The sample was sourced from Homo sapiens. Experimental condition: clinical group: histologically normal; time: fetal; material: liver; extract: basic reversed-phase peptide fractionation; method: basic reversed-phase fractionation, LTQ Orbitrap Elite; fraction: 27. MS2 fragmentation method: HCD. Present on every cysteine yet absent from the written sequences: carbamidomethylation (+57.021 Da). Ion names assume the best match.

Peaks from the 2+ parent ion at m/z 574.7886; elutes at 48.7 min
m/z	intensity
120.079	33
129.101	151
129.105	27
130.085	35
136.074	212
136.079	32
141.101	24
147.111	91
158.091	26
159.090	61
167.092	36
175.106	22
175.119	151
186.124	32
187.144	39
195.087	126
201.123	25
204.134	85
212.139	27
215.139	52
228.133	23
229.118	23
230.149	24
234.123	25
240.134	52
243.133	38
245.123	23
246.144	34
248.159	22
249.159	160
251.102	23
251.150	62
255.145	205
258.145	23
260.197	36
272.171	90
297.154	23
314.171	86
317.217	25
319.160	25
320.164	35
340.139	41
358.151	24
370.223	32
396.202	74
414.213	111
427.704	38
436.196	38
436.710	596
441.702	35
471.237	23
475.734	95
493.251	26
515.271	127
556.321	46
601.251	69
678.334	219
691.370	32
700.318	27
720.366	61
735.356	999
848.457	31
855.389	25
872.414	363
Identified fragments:
175.12 → y1 +R
272.17 → y2 +P
515.27 → y4 +GW
678.33 → y5 +Y
735.36 → y6 +G
872.41 → y7 +H
436.71 → y7++
493.25 → y8++ +L
414.21 → b3 +YLH
471.24 → b4 +G
158.09 → y1-NH3
255.15 → y2-NH3
855.39 → y7-NH3
396.20 → b3-H2O
249.16 → a2
167.09 → int(HG-CO)
195.09 → int(HG)
251.15 → int(LH)
358.15 → int(HGY)
136.07 → imm. Y
159.09 → imm. W
Hits:
  YLHGYGWPR, probability 0.99
PTMs: none
Molecular formula: C56H73N15O12
Theoretical neutral mass: 1147.5563 Da
Precursor error: +5.5 ppm
Bonds covered: 7 of 8
Protein: Peroxisomal bifunctional enzyme (EHHADH, Q08426)
Protein positions: 650-658
Observed mass: 1147.563 Da